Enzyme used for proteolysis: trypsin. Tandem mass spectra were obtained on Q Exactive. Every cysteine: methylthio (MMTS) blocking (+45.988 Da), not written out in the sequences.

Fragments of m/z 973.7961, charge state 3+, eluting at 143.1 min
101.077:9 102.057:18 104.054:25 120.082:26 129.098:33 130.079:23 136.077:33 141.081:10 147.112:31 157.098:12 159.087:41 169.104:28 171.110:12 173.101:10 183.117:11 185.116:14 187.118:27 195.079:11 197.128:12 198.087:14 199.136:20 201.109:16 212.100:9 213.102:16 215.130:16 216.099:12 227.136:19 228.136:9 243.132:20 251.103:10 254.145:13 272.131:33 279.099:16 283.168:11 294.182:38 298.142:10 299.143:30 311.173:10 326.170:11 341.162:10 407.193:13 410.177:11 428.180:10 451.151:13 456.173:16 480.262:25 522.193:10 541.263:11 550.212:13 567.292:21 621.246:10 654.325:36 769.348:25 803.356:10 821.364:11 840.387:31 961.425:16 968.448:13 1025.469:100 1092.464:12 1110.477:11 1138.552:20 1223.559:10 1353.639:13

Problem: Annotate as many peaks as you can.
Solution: y1 +K (147.112), y2 +F (294.182), y3 +W (480.262), y4 +S (567.292), y5 +S (654.325), y6 +D (769.348), y7 +A (840.387), y8 +Q (968.448), y9 +G (1025.469), y10 +I (1138.552), y13 +GGT (1353.639), b2 +VG (157.098), b5 +DYD (550.212), b6 +A (621.246), b8 +SL (821.364), b11 +GTM (1110.477), b12 +L (1223.559), b8-18 (803.356), b10-18 (961.425), b11-18 (1092.464), TGG-18 internal (198.087), TGG internal (216.099), LE internal (243.132), DY-28 internal (251.103), DY internal (279.099), imm. M (104.054), imm. F (120.082), imm. Y (136.077)

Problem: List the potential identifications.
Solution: VGDYDASLGTMLLETGGTIGQADSSWFK, 0.99

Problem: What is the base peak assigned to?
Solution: You are looking at y9 at m/z 1025.469, which corresponds to the last 9 residues (GQADSSWFK), charge 1+.

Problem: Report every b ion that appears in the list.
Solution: b2, b5, b6, b8, b11 and b12.